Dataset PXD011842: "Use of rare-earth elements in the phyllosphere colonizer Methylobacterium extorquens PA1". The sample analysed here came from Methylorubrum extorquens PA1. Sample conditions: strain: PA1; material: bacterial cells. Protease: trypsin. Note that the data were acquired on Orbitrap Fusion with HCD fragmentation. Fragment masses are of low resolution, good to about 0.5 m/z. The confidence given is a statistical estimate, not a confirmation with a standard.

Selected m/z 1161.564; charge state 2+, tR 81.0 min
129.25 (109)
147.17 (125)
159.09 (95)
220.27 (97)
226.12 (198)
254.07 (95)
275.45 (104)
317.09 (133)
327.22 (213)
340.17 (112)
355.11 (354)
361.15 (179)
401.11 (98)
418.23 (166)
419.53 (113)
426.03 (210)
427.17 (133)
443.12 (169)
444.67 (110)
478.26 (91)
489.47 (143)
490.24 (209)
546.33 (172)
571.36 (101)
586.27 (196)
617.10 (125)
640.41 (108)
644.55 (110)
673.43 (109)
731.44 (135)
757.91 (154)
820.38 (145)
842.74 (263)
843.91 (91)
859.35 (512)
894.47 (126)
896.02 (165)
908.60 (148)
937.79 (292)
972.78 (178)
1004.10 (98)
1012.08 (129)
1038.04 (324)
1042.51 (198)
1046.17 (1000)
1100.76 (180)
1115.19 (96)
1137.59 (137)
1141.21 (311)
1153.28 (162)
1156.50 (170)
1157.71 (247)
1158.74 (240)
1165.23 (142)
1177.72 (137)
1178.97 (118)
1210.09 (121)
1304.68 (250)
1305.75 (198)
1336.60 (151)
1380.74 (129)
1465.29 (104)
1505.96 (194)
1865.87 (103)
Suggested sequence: MTPQEAC[Carbamidomethyl]SLFGQLQANGATGIK
Match probability: 99%
Chemical formula: C98H160N28O33S2; Theoretical neutral mass: 2321.1144 Da; Bonds covered: 11 of 21; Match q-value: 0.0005; Organism: Methylorubrum extorquens
Assignments:
mz,ion
129.25,y1-H2O
147.17,y1
317.09,y3
418.23,y4
489.47,y5
546.33,y6
640.41,b6-H2O
731.44,y8
859.35,y9
972.78,y10
1100.76,y11
1137.59,a10
1157.71,y12
1304.68,y13
1305.75,y13 isotope